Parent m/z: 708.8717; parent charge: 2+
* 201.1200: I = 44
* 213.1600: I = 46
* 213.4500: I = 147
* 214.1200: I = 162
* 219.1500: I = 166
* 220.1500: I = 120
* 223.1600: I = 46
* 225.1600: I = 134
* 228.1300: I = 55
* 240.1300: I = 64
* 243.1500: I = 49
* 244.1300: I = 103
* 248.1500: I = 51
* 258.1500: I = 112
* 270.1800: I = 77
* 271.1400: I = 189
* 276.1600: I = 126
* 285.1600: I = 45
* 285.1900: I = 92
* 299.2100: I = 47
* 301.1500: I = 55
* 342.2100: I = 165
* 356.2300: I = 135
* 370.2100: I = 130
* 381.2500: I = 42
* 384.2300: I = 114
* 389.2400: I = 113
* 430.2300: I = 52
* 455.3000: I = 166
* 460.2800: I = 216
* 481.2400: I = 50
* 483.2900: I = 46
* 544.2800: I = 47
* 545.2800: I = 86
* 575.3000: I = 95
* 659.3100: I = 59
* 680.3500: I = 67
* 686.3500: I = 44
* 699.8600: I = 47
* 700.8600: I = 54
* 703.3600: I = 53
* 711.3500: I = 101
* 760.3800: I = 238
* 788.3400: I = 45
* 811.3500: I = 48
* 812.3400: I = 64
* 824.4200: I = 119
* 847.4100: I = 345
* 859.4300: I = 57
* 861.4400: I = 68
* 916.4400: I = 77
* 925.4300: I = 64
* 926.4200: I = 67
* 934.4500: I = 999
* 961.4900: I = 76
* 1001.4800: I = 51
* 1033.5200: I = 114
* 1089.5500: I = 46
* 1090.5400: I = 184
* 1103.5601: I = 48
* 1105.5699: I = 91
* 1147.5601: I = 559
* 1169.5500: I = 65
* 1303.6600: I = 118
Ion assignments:
| m/z | ion |
|---|---|
| 214.1200 | int(GVG) |
| 244.1300 | int(GVS) |
| 258.1500 | y2-H2O |
| 270.1800 | b3 |
| 271.1400 | int(GVGG) |
| 276.1600 | y2 |
| 301.1500 | int(GGVS) |
| 356.2300 | a5 |
| 384.2300 | b5 |
| 389.2400 | y3 |
| 455.3000 | a6 |
| 460.2800 | y4 |
| 483.2900 | b6 |
| 575.3000 | y5 |
| 699.8600 | precursor-H2O++ |
| 703.3600 | y6 |
| 760.3800 | y7 |
| 824.4200 | b10-H2O |
| 847.4100 | y8 |
| 916.4400 | y9-H2O |
| 934.4500 | y9 |
| 1033.5200 | y10 |
| 1090.5400 | y11 |
| 1147.5601 | y12 |
| 1303.6600 | y14 |
Candidate sequences: {"IGVGGVSSGQDALEK": "99%"}
Calculated mass: 1415.7256 Da; Error: +2.3 ppm; Explained intensity: 62%; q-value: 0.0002; Protein match: Dihydroorotate dehydrogenase (quinone), mitochondrial (Dhodh, Q63707); Position in protein: 330-344; Species: Rattus norvegicus; Precursor neutral mass: 1415.729 Da; Peptide ends: one end was not made by the enzyme

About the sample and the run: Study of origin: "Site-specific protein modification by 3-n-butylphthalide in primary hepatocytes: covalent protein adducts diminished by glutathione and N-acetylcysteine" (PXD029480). The sample derives from Rattus norvegicus. The enzyme used for digestion was trypsin. Analysis was carried out on Q Exactive HF-X.